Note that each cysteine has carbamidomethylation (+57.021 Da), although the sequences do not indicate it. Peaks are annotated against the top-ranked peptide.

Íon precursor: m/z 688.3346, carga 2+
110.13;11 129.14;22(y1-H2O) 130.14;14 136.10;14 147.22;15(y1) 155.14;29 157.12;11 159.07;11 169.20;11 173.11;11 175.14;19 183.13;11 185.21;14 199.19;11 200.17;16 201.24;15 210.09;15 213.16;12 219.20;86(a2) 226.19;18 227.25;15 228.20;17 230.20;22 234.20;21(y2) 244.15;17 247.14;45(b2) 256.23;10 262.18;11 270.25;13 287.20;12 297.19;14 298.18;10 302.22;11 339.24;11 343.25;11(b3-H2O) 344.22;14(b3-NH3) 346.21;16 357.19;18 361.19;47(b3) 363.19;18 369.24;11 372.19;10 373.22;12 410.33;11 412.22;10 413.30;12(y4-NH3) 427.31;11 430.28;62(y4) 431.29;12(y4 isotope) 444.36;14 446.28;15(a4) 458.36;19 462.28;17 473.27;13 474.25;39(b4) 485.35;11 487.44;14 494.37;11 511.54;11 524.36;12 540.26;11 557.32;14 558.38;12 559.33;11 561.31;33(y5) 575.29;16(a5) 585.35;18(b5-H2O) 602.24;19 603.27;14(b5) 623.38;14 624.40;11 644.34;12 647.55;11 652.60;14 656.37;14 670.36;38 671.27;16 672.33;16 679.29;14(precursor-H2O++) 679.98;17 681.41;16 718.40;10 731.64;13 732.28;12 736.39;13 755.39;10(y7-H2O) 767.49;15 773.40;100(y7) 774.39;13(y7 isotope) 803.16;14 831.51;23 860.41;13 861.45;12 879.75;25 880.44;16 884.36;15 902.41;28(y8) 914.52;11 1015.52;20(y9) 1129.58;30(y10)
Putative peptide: M(ox)VNLEPDMPVSK
Confidence: 0.99
Modified residues: oxidation on M1
Elemental formula: C58H98N14O20S2
Monoisotopic mass: 1374.6523 Da
Precursor mass error: +1.7 ppm
Explained intensity: 39%
Order not shown by the fragments: M1-V2, P6-D7, P9-V10

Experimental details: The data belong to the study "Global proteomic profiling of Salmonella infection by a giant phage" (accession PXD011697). The origin of the sample is Salmonella phage SPN3US. The sample: material: cells; medium: M9CA medium with glucose. Digestion of the proteins employed trypsin. The instrument in this experiment was Orbitrap Fusion Lumos. The fragment scans are low resolution (about ±0.5 m/z).